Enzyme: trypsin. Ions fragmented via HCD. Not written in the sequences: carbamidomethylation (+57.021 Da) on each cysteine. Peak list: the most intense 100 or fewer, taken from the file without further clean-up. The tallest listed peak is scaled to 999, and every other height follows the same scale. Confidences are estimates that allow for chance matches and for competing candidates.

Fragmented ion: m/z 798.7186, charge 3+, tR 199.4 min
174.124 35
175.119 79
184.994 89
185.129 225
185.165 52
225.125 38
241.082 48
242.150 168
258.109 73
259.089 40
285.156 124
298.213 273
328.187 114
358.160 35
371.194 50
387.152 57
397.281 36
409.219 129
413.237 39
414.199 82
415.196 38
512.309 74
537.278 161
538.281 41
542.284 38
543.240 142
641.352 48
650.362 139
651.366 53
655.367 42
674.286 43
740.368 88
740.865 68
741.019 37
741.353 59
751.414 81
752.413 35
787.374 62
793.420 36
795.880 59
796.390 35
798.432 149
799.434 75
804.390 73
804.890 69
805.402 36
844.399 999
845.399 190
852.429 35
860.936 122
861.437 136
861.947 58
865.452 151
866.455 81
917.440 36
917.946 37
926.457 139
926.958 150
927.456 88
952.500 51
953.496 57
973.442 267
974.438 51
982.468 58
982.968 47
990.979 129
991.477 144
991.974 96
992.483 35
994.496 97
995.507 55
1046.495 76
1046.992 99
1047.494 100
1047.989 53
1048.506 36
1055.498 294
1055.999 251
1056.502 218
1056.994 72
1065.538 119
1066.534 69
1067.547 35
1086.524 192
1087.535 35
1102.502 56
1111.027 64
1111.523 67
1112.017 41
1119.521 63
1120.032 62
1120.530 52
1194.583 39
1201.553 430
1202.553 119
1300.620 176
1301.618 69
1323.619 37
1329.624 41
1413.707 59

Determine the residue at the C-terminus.
R = arginine.

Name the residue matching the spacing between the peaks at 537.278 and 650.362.
Gap of 113.084 observed, consistent with residue mass 113.084 for leucine or isoleucine (L/I).

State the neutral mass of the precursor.
From (m/z − 1.00728) × 3 we get 2393.134 Da.

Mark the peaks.
175.119 = y_1; 285.156 = b_2; 387.152 = int(QEE); 409.219 = y_3; 414.199 = b_3; 415.196 = int(REE); 537.278 = y_4; 538.281 = y_4 isotope; 543.240 = b_4; 650.362 = y_5; 651.366 = y_5 isotope; 674.286 = b_5; 740.368 = y_12²⁺; 740.865 = y_12²⁺ isotope; 751.414 = y_6; 752.413 = y_6 isotope; 787.374 = b_6; 795.880 = y_13-NH3²⁺; 804.390 = y_13²⁺; 804.890 = y_13²⁺ isotope; 852.429 = y_14-NH3²⁺; 860.936 = y_14²⁺; 861.437 = y_14²⁺ isotope; 865.452 = y_7; 866.455 = y_7 isotope; 917.440 = y_15-H2O²⁺; 917.946 = y_15-H2O²⁺ isotope; 926.457 = y_15²⁺; 926.958 = y_15²⁺ isotope; 927.456 = y_15²⁺ 2nd isotope; 982.468 = y_16-NH3²⁺; 982.968 = y_16-NH3²⁺ isotope; 990.979 = y_16²⁺; 991.477 = y_16²⁺ isotope; 991.974 = y_16²⁺ 2nd isotope; 992.483 = y_16²⁺ 3rd isotope; 994.496 = y_8; 995.507 = y_8 isotope; 1046.495 = y_17-H2O²⁺; 1046.992 = y_17-H2O²⁺ isotope; 1047.494 = y_17-H2O²⁺ 2nd isotope; 1047.989 = y_17-H2O²⁺ 3rd isotope; 1055.498 = y_17²⁺; 1055.999 = y_17²⁺ isotope; 1056.502 = y_17²⁺ 2nd isotope; 1056.994 = y_17²⁺ 3rd isotope; 1065.538 = y_9; 1066.534 = y_9 isotope; 1067.547 = y_9 2nd isotope; 1111.027 = y_18-NH3²⁺; 1111.523 = y_18-NH3²⁺ isotope; 1112.017 = y_18-NH3²⁺ 2nd isotope; 1119.521 = y_18²⁺; 1120.032 = y_18²⁺ isotope; 1120.530 = y_18²⁺ 2nd isotope; 1194.583 = y_10; 1301.618 = a_10; 1323.619 = y_11; 1329.624 = b_10

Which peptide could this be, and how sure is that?
[Carbamyl]-LQEEMLQREEAENTLQSFR, 99%

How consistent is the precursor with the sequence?
m/z (calc) = 798.7167; error = +2.4 ppm.

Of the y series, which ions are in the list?
y1, y3, y4, y5, y6, y7, y8, y9, y10, y11, y12, y13, y14, y15, y16, y17 and y18.